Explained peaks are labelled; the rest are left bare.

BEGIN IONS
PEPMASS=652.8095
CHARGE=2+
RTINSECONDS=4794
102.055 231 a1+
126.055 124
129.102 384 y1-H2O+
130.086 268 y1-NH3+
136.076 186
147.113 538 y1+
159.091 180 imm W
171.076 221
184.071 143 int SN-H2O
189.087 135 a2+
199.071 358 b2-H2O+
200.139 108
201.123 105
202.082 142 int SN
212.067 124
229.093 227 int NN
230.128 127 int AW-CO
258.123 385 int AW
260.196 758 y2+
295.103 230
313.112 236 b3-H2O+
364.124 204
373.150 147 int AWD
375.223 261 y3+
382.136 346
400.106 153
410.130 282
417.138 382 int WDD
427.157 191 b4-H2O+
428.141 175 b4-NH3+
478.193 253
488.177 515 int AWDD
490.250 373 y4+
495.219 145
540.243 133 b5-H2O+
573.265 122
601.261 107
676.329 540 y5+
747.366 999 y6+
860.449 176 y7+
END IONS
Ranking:
1. ESNNIAWDDIK (99%)
Elemental formula: C56H85N15O21 | Monoisotopic mass: 1303.6044 Da | Precursor error: +0.0 ppm | Share of listed intensity explained: 75% | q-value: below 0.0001 | Observed mass: 1303.604 Da

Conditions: Sample origin: Schistosoma mansoni. Recorded for this sample: material: male posterior third (back end); time: adult, 45 days after mouse infection; sex: male. Digestion: trypsin.